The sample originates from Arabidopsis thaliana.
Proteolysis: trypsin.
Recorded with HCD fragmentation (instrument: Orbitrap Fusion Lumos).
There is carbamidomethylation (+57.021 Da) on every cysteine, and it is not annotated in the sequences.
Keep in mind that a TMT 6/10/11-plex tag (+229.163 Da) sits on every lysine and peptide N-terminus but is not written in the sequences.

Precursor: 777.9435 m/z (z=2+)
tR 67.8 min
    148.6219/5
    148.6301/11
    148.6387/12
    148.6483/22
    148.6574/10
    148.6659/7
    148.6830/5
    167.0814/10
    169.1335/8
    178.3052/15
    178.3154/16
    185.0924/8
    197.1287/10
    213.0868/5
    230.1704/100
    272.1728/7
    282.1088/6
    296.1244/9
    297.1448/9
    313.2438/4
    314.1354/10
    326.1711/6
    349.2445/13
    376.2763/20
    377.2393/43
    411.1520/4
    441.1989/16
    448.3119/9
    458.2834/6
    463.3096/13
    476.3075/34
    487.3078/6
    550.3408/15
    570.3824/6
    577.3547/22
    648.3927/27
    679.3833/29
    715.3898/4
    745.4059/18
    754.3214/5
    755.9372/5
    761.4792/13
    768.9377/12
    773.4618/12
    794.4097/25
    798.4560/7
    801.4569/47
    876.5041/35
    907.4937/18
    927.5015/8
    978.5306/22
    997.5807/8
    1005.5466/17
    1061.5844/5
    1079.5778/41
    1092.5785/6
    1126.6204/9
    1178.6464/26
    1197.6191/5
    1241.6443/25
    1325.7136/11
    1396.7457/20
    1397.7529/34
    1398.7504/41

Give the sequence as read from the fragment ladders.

The precursor ion at m/z 777.9435 carries charge 2+, so its neutral mass is 1553.872 Da.

y series, reading in from the C-terminus, initial value water plus a proton (19.018):
y1 376.2763: +357.2585 = K(+229.16)
y2 463.3096: +87.0333 = S
y3 550.3408: +87.0312 = S
y4 679.3833: +129.0425 = E
y5 794.4097: +115.0264 = D
y6 907.4937: +113.0840 = L/I
y7 978.5306: +71.0369 = A
y8 1079.5778: +101.0472 = T
y9 1178.6464: +99.0686 = V
From the last y ion to the intact peptide (MH+): 376.23 = F with the terminal +229.16

From a start of one proton (1.007), the b ions read from the N-terminal end:
b1 377.2393: +376.2320 = F with the terminal +229.16
b2 476.3075: +99.0682 = V
b3 577.3547: +101.0472 = T
b4 648.3927: +71.0380 = A
b5 761.4792: +113.0865 = L/I
b6 876.5041: +115.0249 = D
b7 1005.5466: +129.0425 = E
b8 1092.5785: +87.0319 = S
From the final b ion to the full peptide (MH+, water subtracted): 444.29 = perhaps K(+229.16) + S (order unknown)

FVTALDESSK is the matched peptide, and its calculated mass is 1553.871 Da. These steps cannot tell L from I.

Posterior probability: 99%
Ions assigned: {"y1": 376.28, "y2": 463.31, "y3": 550.34, "y4": 679.38, "y5": 794.41, "y6": 907.49, "y7": 978.53, "y8": 1079.58, "y9": 1178.65, "b1": 377.24, "b2": 476.31, "b3": 577.35, "b4": 648.39, "b5": 761.48, "b6": 876.50, "b7": 1005.55, "b8": 1092.58, "a1": 349.24, "a2": 448.31, "p-18(2+)": 768.94, "tag ion": 230.17}